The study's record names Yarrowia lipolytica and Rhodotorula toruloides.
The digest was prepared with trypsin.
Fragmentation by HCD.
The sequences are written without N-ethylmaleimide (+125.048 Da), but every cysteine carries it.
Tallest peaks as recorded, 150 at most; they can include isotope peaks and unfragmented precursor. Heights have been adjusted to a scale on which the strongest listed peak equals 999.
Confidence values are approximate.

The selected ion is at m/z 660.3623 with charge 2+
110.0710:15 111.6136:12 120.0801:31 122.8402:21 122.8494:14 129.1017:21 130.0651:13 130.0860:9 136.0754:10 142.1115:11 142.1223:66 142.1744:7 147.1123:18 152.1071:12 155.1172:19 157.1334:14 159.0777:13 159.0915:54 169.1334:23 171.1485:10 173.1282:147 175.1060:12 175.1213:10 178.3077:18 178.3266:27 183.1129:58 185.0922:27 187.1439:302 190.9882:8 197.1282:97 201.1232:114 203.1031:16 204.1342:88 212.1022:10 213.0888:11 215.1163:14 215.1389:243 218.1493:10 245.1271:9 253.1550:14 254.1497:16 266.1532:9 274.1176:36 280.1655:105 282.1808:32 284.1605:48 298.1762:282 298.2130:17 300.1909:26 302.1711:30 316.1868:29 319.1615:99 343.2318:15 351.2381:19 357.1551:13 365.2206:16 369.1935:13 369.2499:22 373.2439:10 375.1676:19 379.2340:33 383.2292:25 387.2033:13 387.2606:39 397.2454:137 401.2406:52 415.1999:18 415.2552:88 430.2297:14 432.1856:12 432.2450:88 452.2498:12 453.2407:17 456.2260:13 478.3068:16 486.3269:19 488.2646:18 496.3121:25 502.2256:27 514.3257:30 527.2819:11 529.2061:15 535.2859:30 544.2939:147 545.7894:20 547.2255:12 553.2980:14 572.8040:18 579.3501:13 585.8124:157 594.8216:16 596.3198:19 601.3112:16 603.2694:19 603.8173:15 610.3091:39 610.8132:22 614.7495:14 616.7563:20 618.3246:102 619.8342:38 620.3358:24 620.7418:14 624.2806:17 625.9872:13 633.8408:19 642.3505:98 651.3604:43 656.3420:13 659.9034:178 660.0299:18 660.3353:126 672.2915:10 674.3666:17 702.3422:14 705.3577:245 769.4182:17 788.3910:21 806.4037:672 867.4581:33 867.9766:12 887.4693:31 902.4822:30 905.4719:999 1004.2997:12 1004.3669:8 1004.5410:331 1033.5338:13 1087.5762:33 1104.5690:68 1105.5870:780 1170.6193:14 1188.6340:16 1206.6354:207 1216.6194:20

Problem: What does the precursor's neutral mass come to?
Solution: By the relation M = (m/z − 1.00728) × 2, M is 1318.710 Da.

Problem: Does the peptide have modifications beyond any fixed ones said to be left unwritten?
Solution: None.

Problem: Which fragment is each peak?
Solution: [(129.1017, "y1-H2O"), (130.0860, "y1-NH3"), (147.1123, "y1"), (159.0915, "imm W"), (173.1282, "internal TV-CO"), (175.1060, "internal TT-CO"), (183.1129, "internal TV-H2O"), (185.0922, "internal TT-H2O"), (187.1439, "a2"), (197.1282, "b2-H2O"), (201.1232, "internal TV"), (203.1031, "internal TT"), (204.1342, "y2"), (215.1389, "b2"), (274.1176, "internal SW"), (282.1808, "internal TVV-H2O"), (284.1605, "internal TTV-H2O"), (298.1762, "b3-H2O"), (300.1909, "internal TVV"), (302.1711, "internal TTV"), (316.1868, "b3"), (319.1615, "y3"), (357.1551, "internal TSW-H2O"), (369.1935, "internal SWL-H2O"), (375.1676, "internal TSW"), (387.2033, "internal SWL"), (387.2606, "a4"), (397.2454, "b4-H2O"), (401.2406, "internal TTVV"), (415.1999, "internal WLD"), (415.2552, "b4"), (432.2450, "y4"), (453.2407, "y8 2+"), (486.3269, "a5"), (496.3121, "b5-H2O"), (502.2256, "internal SWLD"), (514.3257, "b5"), (544.2939, "y10-H2O 2+"), (553.2980, "y10 2+"), (594.8216, "y11-H2O 2+"), (603.8173, "y11 2+"), (618.3246, "y5"), (651.3604, "parent-H2O 2+"), (705.3577, "y6"), (788.3910, "y7-H2O"), (806.4037, "y7"), (887.4693, "y8-H2O"), (905.4719, "y8"), (1004.5410, "y9"), (1087.5762, "y10-H2O"), (1105.5870, "y10"), (1188.6340, "y11-H2O"), (1206.6354, "y11")]

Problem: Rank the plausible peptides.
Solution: ITTVVTSWLDGK (almost certain)